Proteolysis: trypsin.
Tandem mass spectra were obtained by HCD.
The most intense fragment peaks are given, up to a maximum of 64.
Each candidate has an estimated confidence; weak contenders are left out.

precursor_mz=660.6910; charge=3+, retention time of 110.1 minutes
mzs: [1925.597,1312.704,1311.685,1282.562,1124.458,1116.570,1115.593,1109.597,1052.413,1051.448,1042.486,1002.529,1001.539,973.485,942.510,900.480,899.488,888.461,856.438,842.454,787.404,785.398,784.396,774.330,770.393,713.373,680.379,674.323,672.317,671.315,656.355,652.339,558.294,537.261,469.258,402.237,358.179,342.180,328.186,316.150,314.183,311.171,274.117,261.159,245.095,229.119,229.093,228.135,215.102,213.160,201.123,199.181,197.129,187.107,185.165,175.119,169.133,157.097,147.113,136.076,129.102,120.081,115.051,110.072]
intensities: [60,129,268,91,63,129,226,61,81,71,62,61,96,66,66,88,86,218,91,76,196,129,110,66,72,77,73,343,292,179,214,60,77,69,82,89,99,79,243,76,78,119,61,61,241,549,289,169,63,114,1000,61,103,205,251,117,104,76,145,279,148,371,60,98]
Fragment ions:
y1 147.113
y5 537.261
y6 674.323
y7 787.404
y8 888.461
y9 1001.539
y10 1115.593
y10²⁺ 558.294
y12 1311.685
y12²⁺ 656.355
y13²⁺ 713.373
y14²⁺ 770.393
b2 229.119
b3 328.186
y1-H2O 129.102
y3-NH3 316.150
b6-NH3 652.339
a2 201.123
int(GG) 115.051
int(PV-CO) 169.133
int(IV-CO) 185.165
int(PV) 197.129
int(IV) 213.160
int(IN) 228.135
int(NN) 229.093
int(NPV) 311.171
imm(H) 110.072
imm(F) 120.081
Putative peptide: DIVINNPVNLTIHFGGEK (secure)
Mass error: +1.8 ppm | Cleavages seen: 12 of 17 | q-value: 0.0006